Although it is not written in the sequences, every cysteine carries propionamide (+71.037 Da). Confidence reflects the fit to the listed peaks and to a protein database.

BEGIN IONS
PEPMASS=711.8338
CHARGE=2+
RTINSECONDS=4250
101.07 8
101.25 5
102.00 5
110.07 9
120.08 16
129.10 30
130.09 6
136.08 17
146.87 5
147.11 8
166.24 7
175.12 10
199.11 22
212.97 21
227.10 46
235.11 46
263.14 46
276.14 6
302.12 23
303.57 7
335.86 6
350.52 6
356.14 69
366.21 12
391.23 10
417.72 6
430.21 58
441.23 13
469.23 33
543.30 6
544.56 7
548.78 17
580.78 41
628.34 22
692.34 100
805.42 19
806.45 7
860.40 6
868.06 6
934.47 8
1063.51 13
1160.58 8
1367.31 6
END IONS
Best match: DFPEELPGM(ox)KPF
Probability: 0.60
Competing matches: DFPEELP(ox)GMKPF (prob. 0.40)
Protein's organism: Bos taurus
Neutral mass: 1421.653 Da
Assigned peaks, taking the likeliest candidate: 120.08 (F immonium); 235.11 (a2); 263.14 (y2); 302.12 (internal PGM(ox)); 356.14 (internal PEE); 391.23 (y3); 430.21 (internal PGM(ox)K); 469.23 (internal PEEL); 548.78 (y10-CH4SO 2+); 580.78 (y10 2+); 628.34 (y6-CH4SO); 692.34 (y6); 805.42 (y7); 934.47 (y8); 1063.51 (y9); 1160.58 (y10)

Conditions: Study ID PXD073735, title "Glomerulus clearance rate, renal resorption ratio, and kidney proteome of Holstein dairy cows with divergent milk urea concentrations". Material from Bos taurus was analysed. Recorded for this sample: strain: German Holstein; material: kidney cortex and medulla; medium: total mixed ration, 15% crude protein. Proteins were subjected to digestion with trypsin. Run on Q Exactive HF.